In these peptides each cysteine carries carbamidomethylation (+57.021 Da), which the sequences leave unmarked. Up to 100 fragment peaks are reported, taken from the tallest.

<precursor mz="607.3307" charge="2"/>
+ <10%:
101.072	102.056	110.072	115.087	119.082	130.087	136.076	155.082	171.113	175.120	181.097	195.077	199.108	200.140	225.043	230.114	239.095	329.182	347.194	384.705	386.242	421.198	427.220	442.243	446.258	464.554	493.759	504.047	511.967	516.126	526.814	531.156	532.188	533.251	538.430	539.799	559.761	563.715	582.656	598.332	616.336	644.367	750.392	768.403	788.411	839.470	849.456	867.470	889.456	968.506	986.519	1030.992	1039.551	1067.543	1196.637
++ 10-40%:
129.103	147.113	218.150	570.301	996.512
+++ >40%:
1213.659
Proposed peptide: RGEVQPTVEAK [99%]
PTMs: none; Error: +0.5 ppm; Share of listed intensity explained: 72%; Backbone bonds with an ion: 6 of 10; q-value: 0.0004; Source protein: C3H1-type domain-containing protein (Tb09.211.1070, Q38E49); Residues: 209-219; Organism: Trypanosoma brucei; Order not fixed by the main ion series: R1-V4, P6-T7
Marked peaks: 147.11 = y_1; 218.15 = y_2; 347.19 = y_3; 446.26 = y_4; 644.37 = y_6; 442.24 = b_4; 570.30 = b_5; 768.40 = b_7; 384.71 = b_7(2+); 867.47 = b_8; 996.51 = b_9; 1067.54 = b_10; 129.10 = y_1-18; 130.09 = y_1-17; 200.14 = y_2-18; 329.18 = y_3-18; 1039.55 = y_10-18; 750.39 = b_7-18; 849.46 = b_8-18; 839.47 = a_8; 598.33 = p-18(2+); 1213.66 = p; 427.22 = internal PTVE; 101.07 = imm. Q; 102.06 = imm. E

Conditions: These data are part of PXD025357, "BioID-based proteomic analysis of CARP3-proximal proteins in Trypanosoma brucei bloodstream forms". The sample was obtained from Trypanosoma brucei. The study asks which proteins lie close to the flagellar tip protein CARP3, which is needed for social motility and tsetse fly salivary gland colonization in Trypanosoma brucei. Sample details: material: cells; time: bloodstream form. For digestion, trypsin was used. The mass spectrometer used for acquisition was Q Exactive. Peaks come from MaxQuant's processed lists, in which most multiply charged fragments are given as 1+.